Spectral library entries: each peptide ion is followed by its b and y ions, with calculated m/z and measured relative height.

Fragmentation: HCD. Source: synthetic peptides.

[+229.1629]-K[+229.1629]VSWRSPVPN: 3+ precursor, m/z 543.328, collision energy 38
[133.061,12] y(1)
[230.114,100] y(2)
[294.218,20] b(1)++
[343.752,6] b(2)++
[387.268,10] b(3)++
[426.235,1] y(4)
[480.308,7] b(4)++
[558.358,13] b(5)++
[587.428,4] b(1)
[601.874,7] b(6)++
[650.401,18] b(7)++
[699.935,36] b(8)++
[855.447,2] y(7)
[942.479,3] y(8)
[1041.548,3] y(9)

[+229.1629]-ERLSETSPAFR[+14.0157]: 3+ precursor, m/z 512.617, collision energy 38
[189.135,100] y(1)
[252.650,52] y(4)++
[258.161,42] b(2)++
[314.703,8] b(3)++
[336.203,10] y(2)
[358.219,7] b(4)++
[359.213,11] b(1)
[407.240,26] y(3)
[422.740,25] b(5)++
[473.264,14] b(6)++
[504.293,97] y(4)
[516.780,45] b(7)++
[565.306,10] b(8)++
[589.320,6] y(10)++
[591.325,40] y(5)
[600.825,75] b(9)++
[674.359,13] b(10)++
[692.373,56] y(6)
[821.415,12] y(7)
[908.447,12] y(8)
[1021.531,8] y(9)
[1032.552,6] b(7)

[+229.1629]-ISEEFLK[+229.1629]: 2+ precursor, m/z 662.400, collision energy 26
[343.254,68] b(1)
[376.276,34] y(1)
[430.286,13] b(2)
[489.360,13] y(2)
[559.329,25] b(3)
[636.428,28] y(3)
[688.371,31] b(4)
[765.471,30] y(4)
[835.440,25] b(5)
[894.513,12] y(5)
[948.524,25] b(6)
[981.545,100] y(6)

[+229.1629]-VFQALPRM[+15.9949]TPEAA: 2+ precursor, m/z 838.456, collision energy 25
[329.239,78] b(1)
[387.187,33] y(4)
[476.307,25] b(2)
[521.324,12] b(7)++
[594.842,6] b(8)++
[604.366,33] b(3)
[645.366,28] b(9)++
[675.403,36] b(4)
[693.892,13] b(10)++
[758.413,100] b(11)++
[788.487,97] b(5)
[793.932,83] b(12)++
[888.424,51] y(8)
[1001.508,17] y(9)
[1072.546,16] y(10)
[1200.604,11] y(11)
[1289.724,9] b(9)
[1347.673,36] y(12)

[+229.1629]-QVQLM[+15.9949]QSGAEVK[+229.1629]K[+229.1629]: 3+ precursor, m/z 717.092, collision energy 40
[358.229,100] b(1)
[367.270,5] y(2)++
[376.276,49] y(1)
[416.805,23] y(3)++
[457.297,61] b(2)
[481.326,13] y(4)++
[516.845,7] y(5)++
[545.355,27] y(6)++
[585.356,85] b(3)
[588.871,25] y(7)++
[652.901,17] y(8)++
[698.440,48] b(4)
[726.418,2] y(9)++
[733.534,28] y(2)
[832.602,19] y(3)
[845.475,5] b(5)
[846.990,3] y(11)++
[887.500,3] b(12)++
[896.524,3] y(12)++
[961.645,16] y(4)
[973.534,3] b(6)
[1032.682,7] y(5)
[1060.566,2] b(7)
[1089.703,23] y(6)
[1176.735,25] y(7)
[1304.794,9] y(8)
[1773.993,6] b(12)

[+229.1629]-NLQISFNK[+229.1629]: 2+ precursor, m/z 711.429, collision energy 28
[344.213,71] b(1)
[376.276,29] y(1)
[457.297,57] b(2)
[490.319,29] y(2)
[585.356,86] b(3)
[637.387,29] y(3)
[698.440,57] b(4)
[724.419,100] y(4)
[785.472,29] b(5)
[837.503,43] y(5)
[965.562,43] y(6)
[1078.646,14] y(7)

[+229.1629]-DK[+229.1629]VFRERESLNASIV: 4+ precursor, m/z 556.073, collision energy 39
[118.086,27] y(1)
[231.170,10] y(2)
[345.197,19] b(1)
[351.731,2] b(2)++
[368.903,1] b(5)+++
[401.265,5] b(3)++
[463.950,8] b(7)+++
[474.800,2] b(4)++
[494.775,3] y(9)++
[506.965,3] b(8)+++
[535.975,5] b(9)+++
[552.850,2] b(5)++
[573.670,11] b(10)+++
[611.684,100] b(11)+++
[617.371,6] b(6)++
[626.365,73] y(14)+++
[635.363,29] b(12)+++
[664.374,22] b(13)+++
[759.943,2] b(8)++
[803.459,2] b(9)++
[860.001,5] b(10)++
[917.023,8] b(11)++
[939.044,3] y(14)++

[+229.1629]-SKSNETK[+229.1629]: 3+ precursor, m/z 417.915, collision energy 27
[239.165,8] y(2)++
[323.690,3] b(4)++
[376.276,90] y(1)
[388.211,9] b(5)++
[445.297,68] b(2)
[468.272,14] y(6)++
[477.323,100] y(2)
[532.329,21] b(3)
[606.366,28] y(3)
[646.372,16] b(4)

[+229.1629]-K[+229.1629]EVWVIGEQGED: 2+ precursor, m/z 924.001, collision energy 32
[134.045,3] y(1)
[263.087,5] y(2)
[320.109,5] y(3)
[448.167,17] y(4)
[577.210,2] y(5)
[587.428,16] b(1)
[607.389,100] b(6)++
[634.231,8] y(6)
[635.900,44] b(7)++
[700.421,79] b(8)++
[716.471,24] b(2)
[747.316,10] y(7)
[764.450,52] b(9)++
[792.961,29] b(10)++
[815.539,33] b(3)
[857.482,56] b(11)++
[1001.618,46] b(4)
[1100.687,60] b(5)
[1213.771,32] b(6)
[1270.792,10] b(7)
[1399.835,14] b(8)

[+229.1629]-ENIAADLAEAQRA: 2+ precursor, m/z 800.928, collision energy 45
[246.156,12] y(2)
[359.213,66] b(1)
[374.215,28] y(3)
[445.252,62] y(4)
[473.256,84] b(2)
[574.294,9] y(5)
[586.340,47] b(3)
[645.331,8] y(6)
[657.377,34] b(4)
[728.414,13] b(5)
[758.416,49] y(7)
[843.441,100] b(6)
[873.442,6] y(8)
[944.480,10] y(9)
[956.525,13] b(7)
[1015.517,7] y(10)
[1027.562,7] b(8)
[1128.601,4] y(11)
[1156.605,3] b(9)
[1242.644,3] y(12)

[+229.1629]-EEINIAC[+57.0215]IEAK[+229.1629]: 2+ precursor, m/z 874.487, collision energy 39
[359.213,49] b(1)
[376.276,54] y(1)
[447.313,63] y(2)
[488.255,100] b(2)
[576.355,33] y(3)
[601.339,34] b(3)
[689.440,15] y(4)
[715.382,81] b(4)
[828.466,34] b(5)
[849.470,23] y(5)
[899.504,25] b(6)
[920.507,34] y(6)
[1033.591,9] y(7)
[1059.534,17] b(7)
[1147.634,14] y(8)
[1172.618,7] b(8)
[1260.718,6] y(9)
[1301.661,11] b(9)
[1372.698,4] b(10)
[1389.761,5] y(10)

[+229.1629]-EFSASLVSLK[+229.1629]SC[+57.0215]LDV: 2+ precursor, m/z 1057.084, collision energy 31
[359.213,27] b(1)
[506.281,13] b(2)
[593.313,10] b(3)
[664.350,15] b(4)
[751.382,18] b(5)
[760.958,41] b(10)++
[804.474,13] b(11)++
[864.466,20] b(6)
[884.489,24] b(12)++
[941.031,28] b(13)++
[950.518,20] y(6)
[963.535,28] b(7)
[998.545,100] b(14)++
[1050.567,8] b(8)
[1063.602,7] y(7)
[1150.634,29] y(8)
[1249.702,12] y(9)
[1362.786,6] y(10)
[1449.818,9] y(11)